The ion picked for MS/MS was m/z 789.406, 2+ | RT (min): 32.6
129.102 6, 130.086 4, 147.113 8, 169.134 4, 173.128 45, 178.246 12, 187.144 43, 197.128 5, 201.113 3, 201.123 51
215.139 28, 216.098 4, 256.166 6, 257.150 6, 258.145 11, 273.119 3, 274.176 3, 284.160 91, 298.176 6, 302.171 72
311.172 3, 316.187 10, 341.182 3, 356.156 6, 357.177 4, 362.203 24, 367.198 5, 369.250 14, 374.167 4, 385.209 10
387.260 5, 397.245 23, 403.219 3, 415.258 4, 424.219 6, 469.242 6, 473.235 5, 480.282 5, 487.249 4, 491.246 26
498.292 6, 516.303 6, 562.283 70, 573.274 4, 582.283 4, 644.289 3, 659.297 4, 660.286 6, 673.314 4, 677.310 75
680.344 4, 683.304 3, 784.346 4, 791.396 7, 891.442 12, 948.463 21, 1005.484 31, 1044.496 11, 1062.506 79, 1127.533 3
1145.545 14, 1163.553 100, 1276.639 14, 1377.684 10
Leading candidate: SLTITGGGTLN(deam)AESQK (confidence 99%)
Molecular formula: C65H112N18O27
Theoretical neutral mass: 1576.7944 Da
Intensity explained: 88%
Precursor neutral mass: 1576.797 Da
Stretches of unproven order: S1-L2, T9-L10, S14-Q15
Assignments: {"147.113": "y1", "362.203": "y3", "491.246": "y4", "562.283": "y5", "677.310": "y6", "891.442": "y8", "948.463": "y9", "1005.484": "y10", "1062.506": "y11", "1163.553": "y12", "582.283": "y12++", "1276.639": "y13", "1377.684": "y14", "201.123": "b2", "302.171": "b3", "415.258": "b4", "516.303": "b5", "129.102": "y1-H2O", "130.086": "y1-NH3", "258.145": "y2-NH3", "473.235": "y4-H2O", "659.297": "y6-H2O", "660.286": "y6-NH3", "1044.496": "y11-H2O", "1145.545": "y12-H2O", "573.274": "y12-H2O++", "680.344": "y14-H2O++", "284.160": "b3-H2O", "397.245": "b4-H2O", "498.292": "b5-H2O", "173.128": "a2", "274.176": "a3", "387.260": "a4", "187.144": "int(LT-CO)", "197.128": "int(LT-H2O)", "215.139": "int(LT)", "216.098": "int(SQ)", "273.119": "int(TGGG)", "298.176": "int(TIT-H2O)", "316.187": "int(TIT)"}

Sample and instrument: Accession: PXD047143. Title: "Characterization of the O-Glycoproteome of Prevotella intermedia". The origin of the sample is Prevotella intermedia ATCC 25611 = DSM 20706. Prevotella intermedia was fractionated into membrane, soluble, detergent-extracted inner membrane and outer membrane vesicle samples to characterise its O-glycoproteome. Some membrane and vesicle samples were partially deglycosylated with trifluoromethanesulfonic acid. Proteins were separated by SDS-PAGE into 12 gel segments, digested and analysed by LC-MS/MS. Proteolytic enzyme: trypsin. The experiment used Orbitrap Fusion Lumos as its mass spectrometer.